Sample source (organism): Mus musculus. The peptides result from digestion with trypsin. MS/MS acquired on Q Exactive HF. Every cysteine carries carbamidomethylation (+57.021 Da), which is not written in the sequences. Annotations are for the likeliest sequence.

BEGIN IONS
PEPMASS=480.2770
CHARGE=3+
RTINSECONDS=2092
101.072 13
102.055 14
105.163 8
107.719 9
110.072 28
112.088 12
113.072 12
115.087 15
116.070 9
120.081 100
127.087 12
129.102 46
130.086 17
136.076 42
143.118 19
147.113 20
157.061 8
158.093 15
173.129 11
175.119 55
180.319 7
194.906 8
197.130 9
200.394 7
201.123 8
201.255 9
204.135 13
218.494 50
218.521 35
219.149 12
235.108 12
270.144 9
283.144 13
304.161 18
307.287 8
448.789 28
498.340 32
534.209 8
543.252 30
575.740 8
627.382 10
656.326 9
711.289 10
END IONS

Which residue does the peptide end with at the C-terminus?
Arginine (R).

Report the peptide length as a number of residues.
A total of 11 residues.

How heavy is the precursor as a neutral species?
In daltons, 1437.809, from (m/z − 1.00728) × 3.

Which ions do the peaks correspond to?
mz,ion
175.119,y1
498.340,y4
543.252,b4
448.789,y7++
158.093,y1-NH3
102.055,imm. E
101.072,imm. Q
112.088,imm. R-NH3
627.382,y5

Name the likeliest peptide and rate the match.
RQEELREPLLR 0.99

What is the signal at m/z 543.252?
The peak at m/z 543.252 comes from b4, that is, the first 4 residues (RQEE), charge 1+.